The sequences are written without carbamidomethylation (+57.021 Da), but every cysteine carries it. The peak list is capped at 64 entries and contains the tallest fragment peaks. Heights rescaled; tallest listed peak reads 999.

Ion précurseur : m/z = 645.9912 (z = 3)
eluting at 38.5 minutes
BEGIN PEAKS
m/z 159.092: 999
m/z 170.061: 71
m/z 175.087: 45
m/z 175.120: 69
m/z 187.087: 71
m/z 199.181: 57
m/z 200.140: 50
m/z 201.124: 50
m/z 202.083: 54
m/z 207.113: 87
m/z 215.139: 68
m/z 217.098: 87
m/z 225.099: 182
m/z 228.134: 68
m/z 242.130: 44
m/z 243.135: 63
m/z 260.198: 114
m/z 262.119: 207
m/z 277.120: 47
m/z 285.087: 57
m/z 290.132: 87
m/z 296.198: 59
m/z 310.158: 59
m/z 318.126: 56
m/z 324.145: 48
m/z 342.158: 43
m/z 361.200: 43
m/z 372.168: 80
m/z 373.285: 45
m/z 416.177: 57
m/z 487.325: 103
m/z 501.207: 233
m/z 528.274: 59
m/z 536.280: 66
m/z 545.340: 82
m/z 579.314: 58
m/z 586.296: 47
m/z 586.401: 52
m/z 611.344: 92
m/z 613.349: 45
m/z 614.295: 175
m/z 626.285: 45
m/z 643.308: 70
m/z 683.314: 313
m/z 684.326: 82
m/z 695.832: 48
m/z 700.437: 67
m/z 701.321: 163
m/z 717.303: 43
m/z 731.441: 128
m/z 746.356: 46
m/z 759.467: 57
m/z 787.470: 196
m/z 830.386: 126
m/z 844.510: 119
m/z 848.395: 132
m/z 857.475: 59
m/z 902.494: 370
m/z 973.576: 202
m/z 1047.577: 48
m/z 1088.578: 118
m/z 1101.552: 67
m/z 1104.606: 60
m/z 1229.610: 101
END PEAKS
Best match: HSFEISFWDSNVNLIK - 0.99
Molecular formula: C90H130N22O26
Monoisotopic mass: 1934.9527 Da
Measured neutral mass: 1934.952 Da
Residues whose order the peaks leave open: H1-S2, I15-K16
What each peak is: 159.09 (imm(W)), 200.14 (int(NL-CO)), 201.12 (int(IS)), 202.08 (int(SN)), 215.14 (int(EI-CO)), 225.10 (b2), 228.13 (int(NL)), 243.14 (int(EI)), 260.20 (y2), 277.12 (int(FE)), 342.16 (b6-H2O^2), 372.17 (b3), 373.29 (y3), 416.18 (int(DSNV)), 487.33 (y4), 501.21 (b4), 536.28 (y9-NH3^2), 586.30 (a5), 586.40 (y5), 614.30 (b5), 683.31 (b6-H2O), 700.44 (y6), 701.32 (b6), 787.47 (y7), 830.39 (b7-H2O), 848.40 (b7), 902.49 (y8), 1088.58 (y9)
Probable co-eluting peptide: FNIATCGADEFVHLWR, 3+, precursor 645.98. Ions: 175.12 (y1), 262.12 (b2), 361.20 (y2), 611.34 (y4), 857.48 (y6), 1101.55 (y8), 1229.61 (y10)

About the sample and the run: Conditions of this sample: organism: Plasmodium falciparum; strain: NF54; extract: streptavidin pull-down of biotinylated proteins; method: nanoLC-MS/MS Orbitrap Exploris 480 DDA positive mode. Digestion protease: trypsin. Precursors were fragmented using HCD.